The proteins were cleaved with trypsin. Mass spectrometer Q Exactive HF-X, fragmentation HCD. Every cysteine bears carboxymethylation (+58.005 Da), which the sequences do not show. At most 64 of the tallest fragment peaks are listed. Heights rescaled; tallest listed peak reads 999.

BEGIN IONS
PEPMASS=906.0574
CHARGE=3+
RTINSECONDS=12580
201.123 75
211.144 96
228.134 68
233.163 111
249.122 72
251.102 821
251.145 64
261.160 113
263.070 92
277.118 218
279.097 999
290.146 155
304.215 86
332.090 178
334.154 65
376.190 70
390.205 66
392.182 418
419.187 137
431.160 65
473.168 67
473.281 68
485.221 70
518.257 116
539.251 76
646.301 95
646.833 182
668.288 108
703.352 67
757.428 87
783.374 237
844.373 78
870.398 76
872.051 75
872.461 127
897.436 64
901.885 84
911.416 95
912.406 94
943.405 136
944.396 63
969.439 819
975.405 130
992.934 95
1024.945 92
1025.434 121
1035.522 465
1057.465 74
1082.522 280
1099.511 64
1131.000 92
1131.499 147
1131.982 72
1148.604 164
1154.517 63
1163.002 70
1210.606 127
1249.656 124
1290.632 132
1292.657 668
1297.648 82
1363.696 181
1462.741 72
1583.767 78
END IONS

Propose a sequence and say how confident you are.
DYIFEVM[Oxidation]DCSM[Oxidation]PLIGEHQVEDR
ID confidence: 0.99

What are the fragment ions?
211.144,internal PL
228.134,internal QV
233.163,internal IF-CO
249.122,internal FE-CO
251.102,a2
261.160,internal IF
263.070,internal M[Oxidation]D
277.118,internal FE
279.097,b2
290.146,y2
390.205,internal IFE
392.182,b3
419.187,y3
485.221,y8++
518.257,y4
539.251,b4
646.833,y11++
668.288,b5
783.374,y6
844.373,y14++
901.885,y15++
943.405,y16-CH4SO++
969.439,y8
975.405,y16++
992.934,y17-CH4SO++
1024.945,y17++
1082.522,y9
1131.000,y19-CH4SO++
1131.499,y19-CH4SO++ isotope
1163.002,y19++
1292.657,y11

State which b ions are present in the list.
b2, b3, b4 and b5.

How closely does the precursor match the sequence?
The theoretical m/z is 906.0574, which gives an error of 0.0 ppm.

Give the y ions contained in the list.
y2, y3, y4, y6, y8, y9, y11, y14, y15, y16, y17 and y19.

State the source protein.
Synapsin-2 (Syn2, Q64332, Mus musculus), residues 383 to 404 (not unique: other genes encoding it, 1).